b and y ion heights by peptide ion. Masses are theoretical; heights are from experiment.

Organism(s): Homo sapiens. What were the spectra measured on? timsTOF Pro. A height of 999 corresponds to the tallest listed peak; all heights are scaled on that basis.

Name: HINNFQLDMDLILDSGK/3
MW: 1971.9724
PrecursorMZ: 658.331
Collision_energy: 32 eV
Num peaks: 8
479.236 844 b(4)
519.277 553 y(5)
626.305 572 b(5)
632.361 999 y(6)
754.363 718 b(6)
784.401 524 b(13)++
860.472 815 y(8)
982.474 708 b(8)

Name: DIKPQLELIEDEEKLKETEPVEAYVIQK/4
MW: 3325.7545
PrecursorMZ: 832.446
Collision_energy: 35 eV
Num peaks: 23
275.171 364 y(2)
388.255 521 y(3)
487.324 150 y(4)
523.798 992 y(9)++
582.325 428 b(5)
590.335 835 b(10)++
650.387 164 y(5)
695.409 392 b(6)
721.424 949 y(6)
767.412 264 y(13)++
776.891 699 b(13)++
824.451 157 b(7)
850.467 71 y(7)
897.480 314 b(15)++
937.535 606 b(8)
949.535 771 y(8)
952.522 514 y(16)++
1046.588 649 y(9)
1050.619 999 b(9)
1074.557 549 y(18)++
1139.078 557 y(19)++
1141.094 685 b(19)++
1239.155 820 b(21)++

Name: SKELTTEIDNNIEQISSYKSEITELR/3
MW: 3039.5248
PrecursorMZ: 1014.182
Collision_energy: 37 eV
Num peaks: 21
345.177 330 b(3)
417.246 724 y(3)
458.261 972 b(4)
488.277 477 y(8)++
518.293 568 y(4)
559.309 660 b(5)
656.841 861 y(11)++
660.356 586 b(6)
679.844 999 b(12)++
789.399 192 b(7)
841.933 174 y(14)++
847.452 724 y(7)
1012.518 449 y(17)++
1017.510 82 b(9)
1070.032 522 y(18)++
1126.574 651 y(19)++
1138.610 238 y(9)
1241.619 614 y(21)++
1292.143 871 y(22)++
1312.651 192 b(23)++
1433.714 651 b(25)++

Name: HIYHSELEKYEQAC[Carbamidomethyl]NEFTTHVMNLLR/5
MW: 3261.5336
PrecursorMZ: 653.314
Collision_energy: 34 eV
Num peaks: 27
276.140 910 b(4)++
319.656 805 b(5)++
384.177 377 b(6)++
414.214 58 b(3)
440.719 659 b(7)++
441.753 450 y(7)++
492.276 398 y(8)++
505.241 999 b(8)++
515.330 570 y(4)
542.800 549 y(9)++
551.273 314 b(4)
569.288 382 b(9)++
616.334 434 y(10)++
638.305 63 b(5)
646.370 622 y(5)
680.856 466 y(11)++
715.341 455 b(11)++
737.877 774 y(12)++
745.439 502 y(6)
767.347 403 b(6)
817.893 345 y(13)++
880.431 319 b(7)
882.498 52 y(7)
983.545 235 y(8)
1009.474 178 b(8)
1016.447 350 b(16)++
1084.593 408 y(9)

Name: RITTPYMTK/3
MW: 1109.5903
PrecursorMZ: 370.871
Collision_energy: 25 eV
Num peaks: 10
248.160 464 y(2)
270.192 509 b(2)
320.162 575 y(5)++
371.240 751 b(3)
379.201 398 y(3)
472.288 999 b(4)
542.264 424 y(4)
639.317 477 y(5)
732.404 287 b(6)
740.365 294 y(6)

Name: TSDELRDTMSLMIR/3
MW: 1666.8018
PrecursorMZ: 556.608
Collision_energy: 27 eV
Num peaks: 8
419.243 262 y(3)
532.328 999 y(4)
561.792 107 y(9)++
619.360 809 y(5)
740.368 809 y(12)++
783.884 738 y(13)++
918.416 262 b(8)
966.475 583 y(8)

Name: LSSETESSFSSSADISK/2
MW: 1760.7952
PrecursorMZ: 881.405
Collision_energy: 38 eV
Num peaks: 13
417.198 896 b(4)
518.246 666 b(5)
533.293 518 y(5)
620.325 444 y(6)
647.288 555 b(6)
707.357 67 y(7)
734.320 192 b(7)
794.389 392 y(8)
821.352 289 b(8)
941.457 999 y(9)
1028.490 318 y(10)
1415.581 407 b(14)
1528.665 326 b(15)

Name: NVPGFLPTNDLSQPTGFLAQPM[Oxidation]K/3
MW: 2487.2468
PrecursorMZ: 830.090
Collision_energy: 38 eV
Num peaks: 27
311.171 267 b(3)
368.193 270 b(4)
391.201 395 y(3)
454.239 451 y(8)++
515.261 341 b(5)
519.260 306 y(4)
553.289 999 y(10)++
590.297 373 y(5)
628.345 299 b(6)
703.381 391 y(6)
717.377 363 y(13)++
826.446 206 b(8)
831.911 238 y(15)++
850.449 291 y(7)
882.435 313 y(16)++
907.471 291 y(8)
930.962 235 y(17)++
940.489 160 b(9)
987.504 217 y(18)++
1008.518 156 y(9)
1055.516 32 b(10)
1089.549 195 y(20)++
1105.571 309 y(10)
1138.075 331 y(21)++
1168.600 32 b(11)
1255.632 171 b(12)
1383.690 75 b(13)